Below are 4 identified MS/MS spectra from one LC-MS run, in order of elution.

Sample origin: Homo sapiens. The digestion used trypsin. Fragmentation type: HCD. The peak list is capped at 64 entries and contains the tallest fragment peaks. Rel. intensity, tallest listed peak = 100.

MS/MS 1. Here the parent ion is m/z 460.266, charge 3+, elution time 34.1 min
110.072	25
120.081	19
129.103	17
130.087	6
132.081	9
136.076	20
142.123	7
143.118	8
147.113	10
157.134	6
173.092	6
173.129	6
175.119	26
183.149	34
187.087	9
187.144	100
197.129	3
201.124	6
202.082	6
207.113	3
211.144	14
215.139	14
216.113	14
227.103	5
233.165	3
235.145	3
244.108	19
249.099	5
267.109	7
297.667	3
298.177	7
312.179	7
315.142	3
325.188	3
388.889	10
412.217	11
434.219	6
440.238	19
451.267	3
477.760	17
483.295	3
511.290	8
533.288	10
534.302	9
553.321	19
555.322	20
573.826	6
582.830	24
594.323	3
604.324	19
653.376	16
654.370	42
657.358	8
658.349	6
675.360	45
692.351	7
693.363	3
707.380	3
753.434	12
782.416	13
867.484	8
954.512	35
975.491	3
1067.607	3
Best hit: TIPLSNVTIQHR (0.99)
Matched intensity: 58%
Ions assigned: Imm-H at 110.072, int. LS-CO at 173.129, y1 at 175.119, int. IP-CO at 183.149, a2 at 187.144, b2-H2O at 197.129, int. LS at 201.124, int. SN at 202.082, int. IP at 211.144, b2 at 215.139, int. PLS at 298.177, y2 at 312.179, y10 3+ at 388.889, int. PLSN at 412.217, y3 at 440.238, y8 2+ at 477.760, int. PLSNV at 511.290, y9 2+ at 534.302, y4 at 553.321, y10-H2O 2+ at 573.826, y10 2+ at 582.830, b11-NH3 2+ at 594.323, y5 at 654.370, y6 at 753.434, y7 at 867.484, y8 at 954.512, b10 at 1067.607

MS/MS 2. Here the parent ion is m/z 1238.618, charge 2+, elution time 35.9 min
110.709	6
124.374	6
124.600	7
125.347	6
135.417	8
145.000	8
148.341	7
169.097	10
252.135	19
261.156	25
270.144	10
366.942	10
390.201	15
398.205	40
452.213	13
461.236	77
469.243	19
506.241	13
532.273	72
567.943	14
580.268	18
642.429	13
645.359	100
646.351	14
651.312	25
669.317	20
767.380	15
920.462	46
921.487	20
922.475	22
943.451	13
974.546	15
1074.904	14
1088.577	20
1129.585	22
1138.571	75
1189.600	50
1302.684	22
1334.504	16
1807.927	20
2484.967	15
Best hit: EAPATQASSTTQLTDTQVLAAENK isolated at M+1 (0.90)
Matched intensity: 56%
Ions assigned: int. AP at 169.097, y2 at 261.156, a3 at 270.144, y3 at 390.201, int. PATQ at 398.205, b5-H2O at 452.213, y4 at 461.236, int. PATQA at 469.243, y5 at 532.273, b6-H2O at 580.268, y6 at 645.359, b7-H2O at 651.312, b7 at 669.317, y10 at 1088.577, y11 at 1189.600, y12 at 1302.684

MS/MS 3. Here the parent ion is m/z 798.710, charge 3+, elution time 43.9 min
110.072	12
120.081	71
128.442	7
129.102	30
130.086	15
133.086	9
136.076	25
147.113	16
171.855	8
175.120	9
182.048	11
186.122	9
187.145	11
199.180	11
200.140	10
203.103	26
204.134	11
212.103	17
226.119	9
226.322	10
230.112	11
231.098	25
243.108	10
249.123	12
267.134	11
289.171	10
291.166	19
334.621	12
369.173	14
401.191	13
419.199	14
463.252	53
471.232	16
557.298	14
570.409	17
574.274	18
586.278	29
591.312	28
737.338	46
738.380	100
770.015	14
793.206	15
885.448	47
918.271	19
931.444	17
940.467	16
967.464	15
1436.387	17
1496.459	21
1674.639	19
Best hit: TEQNIKDFETSDTFFQTASGK (0.90)
Matched intensity: 53%
Ions assigned: Imm-F at 120.081, y1-H2O at 129.102, y1-NH3 at 130.086, y1 at 147.113, y2-H2O at 186.122, a2 at 203.103, y2 at 204.134, int. QT-H2O at 212.103, int. QT at 230.112, b2 at 231.098, int. QN at 243.108, int. TF at 249.123, y3 at 291.166, y5 at 463.252, b5 at 586.278, y6 at 591.312, y7 at 738.380, y8 at 885.448

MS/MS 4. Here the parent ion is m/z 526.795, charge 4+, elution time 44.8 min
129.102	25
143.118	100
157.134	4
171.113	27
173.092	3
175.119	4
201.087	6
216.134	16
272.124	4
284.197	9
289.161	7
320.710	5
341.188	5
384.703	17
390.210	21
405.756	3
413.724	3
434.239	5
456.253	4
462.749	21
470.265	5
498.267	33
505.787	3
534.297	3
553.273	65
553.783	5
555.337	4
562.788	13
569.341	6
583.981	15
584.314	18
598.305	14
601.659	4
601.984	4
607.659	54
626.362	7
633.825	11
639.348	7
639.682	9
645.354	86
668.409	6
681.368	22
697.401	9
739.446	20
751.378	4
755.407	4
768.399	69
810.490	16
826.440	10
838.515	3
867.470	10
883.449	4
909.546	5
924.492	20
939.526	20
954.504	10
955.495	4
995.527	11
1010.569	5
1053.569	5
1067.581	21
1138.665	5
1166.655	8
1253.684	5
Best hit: GILALRDVAAEAGVSKYTGGR (0.99)
Matched intensity: 76%
Ions assigned: a2 at 143.118, b2 at 171.113, int. AE-CO at 173.092, y1 at 175.119, int. AE at 201.087, int. SK at 216.134, int. AAE at 272.124, b3 at 284.197, y3 at 289.161, y6 2+ at 341.188, y7 2+ at 384.703, y4 at 390.210, y8 2+ at 434.239, int. ALRD at 456.253, y9 2+ at 462.749, y10 2+ at 498.267, y5 at 553.273, y11-H2O 2+ at 553.783, y11 2+ at 562.788, y17 3+ at 583.981, y17 3+ 13C at 584.314, y12 2+ at 598.305, y18 3+ at 607.659, y13 2+ at 633.825, y19 3+ at 645.354, y6 at 681.368, b7 at 739.446, y7-NH3 at 751.378, y7 at 768.399, b8 at 838.515, y8 at 867.470, b9 at 909.546, y9 at 924.492, y10 at 995.527